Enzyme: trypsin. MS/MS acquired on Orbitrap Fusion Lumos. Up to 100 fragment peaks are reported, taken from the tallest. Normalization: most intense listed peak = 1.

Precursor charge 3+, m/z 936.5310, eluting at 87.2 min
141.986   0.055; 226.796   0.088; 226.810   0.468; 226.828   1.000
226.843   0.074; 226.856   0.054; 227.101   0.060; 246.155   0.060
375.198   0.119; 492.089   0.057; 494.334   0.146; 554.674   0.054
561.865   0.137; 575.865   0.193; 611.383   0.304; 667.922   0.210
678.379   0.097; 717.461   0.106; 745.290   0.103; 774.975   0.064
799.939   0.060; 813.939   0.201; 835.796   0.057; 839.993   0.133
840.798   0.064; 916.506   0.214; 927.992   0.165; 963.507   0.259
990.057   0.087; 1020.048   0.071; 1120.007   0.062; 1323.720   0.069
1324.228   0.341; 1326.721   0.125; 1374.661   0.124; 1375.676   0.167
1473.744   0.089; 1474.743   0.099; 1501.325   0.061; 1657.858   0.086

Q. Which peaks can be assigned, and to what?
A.
m/z 246.155: y2 +AR
m/z 375.198: y3 +E
m/z 916.506: y8
m/z 1374.661: y12
m/z 1473.744: y13 +V
m/z 1657.858: y15 +AL
m/z 494.334: b3++ +(tmtpro)-K(tmtpro)LH
m/z 575.865: b4++ +Y
m/z 611.383: b5++ +A
m/z 667.922: b6++ +L
m/z 717.461: b7++ +V
m/z 774.975: b8++ +D
m/z 990.057: b12++
m/z 1375.676: y12 isotope
m/z 1474.743: y13 isotope

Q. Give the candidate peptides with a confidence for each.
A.
* (tmtpro)-K(tmtpro)LHYALVDEVDSILIDEAR (confidence 0.99)

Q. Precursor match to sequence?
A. Expected m/z 936.5315; deviation -0.5 ppm.

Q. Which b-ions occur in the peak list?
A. b3, b4, b5, b6, b7, b8 and b12.

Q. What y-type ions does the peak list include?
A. y2, y3, y8, y12, y13 and y15.

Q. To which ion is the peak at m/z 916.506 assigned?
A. m/z 916.506 is identified as y8, representing the last 8 residues (SILIDEAR), charge 1+.